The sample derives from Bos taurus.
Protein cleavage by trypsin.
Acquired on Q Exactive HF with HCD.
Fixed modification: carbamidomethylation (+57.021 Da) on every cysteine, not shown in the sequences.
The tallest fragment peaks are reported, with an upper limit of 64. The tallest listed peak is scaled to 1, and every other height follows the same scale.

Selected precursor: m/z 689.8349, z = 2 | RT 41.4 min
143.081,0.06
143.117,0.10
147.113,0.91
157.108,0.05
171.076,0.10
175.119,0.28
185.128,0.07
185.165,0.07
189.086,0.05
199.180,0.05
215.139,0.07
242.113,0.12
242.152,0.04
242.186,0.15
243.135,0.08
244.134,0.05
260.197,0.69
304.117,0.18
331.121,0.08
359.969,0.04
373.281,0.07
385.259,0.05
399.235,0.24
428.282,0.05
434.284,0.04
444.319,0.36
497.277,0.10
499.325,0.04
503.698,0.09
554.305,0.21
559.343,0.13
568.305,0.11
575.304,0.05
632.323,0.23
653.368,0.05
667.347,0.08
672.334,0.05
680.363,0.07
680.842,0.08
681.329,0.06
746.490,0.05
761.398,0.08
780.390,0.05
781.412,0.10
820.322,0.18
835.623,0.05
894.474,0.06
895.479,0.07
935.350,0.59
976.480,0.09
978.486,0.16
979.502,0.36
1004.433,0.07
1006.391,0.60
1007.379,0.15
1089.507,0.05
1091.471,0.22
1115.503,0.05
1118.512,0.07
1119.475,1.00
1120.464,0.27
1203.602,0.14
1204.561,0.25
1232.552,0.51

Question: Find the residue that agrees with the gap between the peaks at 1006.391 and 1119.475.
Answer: Observed difference: 113.084. Matching residue: leucine or isoleucine (L/I). Residue mass: 113.084.

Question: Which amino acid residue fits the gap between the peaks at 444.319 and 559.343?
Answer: A gap of 115.024 fits aspartate (D), residue mass 115.027.

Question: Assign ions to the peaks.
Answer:
| m/z | ion |
|---|---|
| 147.113 | y1 +K |
| 260.197 | y2 +L |
| 373.281 | y3 +L |
| 444.319 | y4 +A |
| 559.343 | y5 +D |
| 761.398 | y7 +SD |
| 632.323 | y11++ |
| 331.121 | b3 +DTN |
| 820.322 | b7 |
| 935.350 | b8 +D |
| 1006.391 | b9 +A |
| 503.698 | b9++ |
| 1119.475 | b10 +L |
| 1232.552 | b11 +L |
| 242.186 | y2-H2O |
| 189.086 | a2 |
| 1091.471 | a10 |
| 1204.561 | a11 |
| 681.329 | prec-NH3++ |
| 185.128 | internal AL |

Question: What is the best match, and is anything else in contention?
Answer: DTNMRSDDALLK
Assignment confidence: 99%

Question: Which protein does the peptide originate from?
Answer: Somatotropin (GH1, P01246), residues 172 to 183; number of other genes with the same peptide: 8.

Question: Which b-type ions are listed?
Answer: b3, b7, b8, b9, b10 and b11.

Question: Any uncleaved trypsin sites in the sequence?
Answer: No cut occurred after R5, so the count is 1.

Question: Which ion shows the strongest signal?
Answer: That's b10 at m/z 1119.475, in other words the first 10 residues (DTNMRSDDAL), charge 1+.